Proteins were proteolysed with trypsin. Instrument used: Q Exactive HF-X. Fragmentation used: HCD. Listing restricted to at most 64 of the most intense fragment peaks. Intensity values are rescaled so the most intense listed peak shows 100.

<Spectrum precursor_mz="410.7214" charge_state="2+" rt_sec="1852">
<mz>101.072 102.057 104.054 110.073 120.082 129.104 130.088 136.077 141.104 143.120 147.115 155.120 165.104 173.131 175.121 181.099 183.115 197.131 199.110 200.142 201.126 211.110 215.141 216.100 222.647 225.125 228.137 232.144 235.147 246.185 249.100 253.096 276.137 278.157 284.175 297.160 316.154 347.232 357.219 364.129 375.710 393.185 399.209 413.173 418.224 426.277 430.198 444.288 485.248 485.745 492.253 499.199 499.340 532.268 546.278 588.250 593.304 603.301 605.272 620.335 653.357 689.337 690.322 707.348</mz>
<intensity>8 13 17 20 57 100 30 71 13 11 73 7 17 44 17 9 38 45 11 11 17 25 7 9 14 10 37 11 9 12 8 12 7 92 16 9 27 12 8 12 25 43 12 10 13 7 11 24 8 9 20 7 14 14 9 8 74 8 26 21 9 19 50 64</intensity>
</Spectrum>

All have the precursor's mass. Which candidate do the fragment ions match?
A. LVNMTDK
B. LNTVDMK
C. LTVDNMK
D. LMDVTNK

Best fit: B
b and y ions with a match: 2 for A, 7 for B, 4 for C and 2 for D.

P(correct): 0.99
Peak annotations: {"147.115": "y1", "278.157": "y2", "393.185": "y3", "492.253": "y4", "593.304": "y5", "707.348": "y6", "228.137": "b2", "129.104": "y1-H2O", "130.088": "y1-NH3", "689.337": "y6-H2O", "690.322": "y6-NH3", "211.110": "b2-NH3", "200.142": "a2", "316.154": "int(TVD)", "430.198": "int(NTVD)", "104.054": "immonium M"}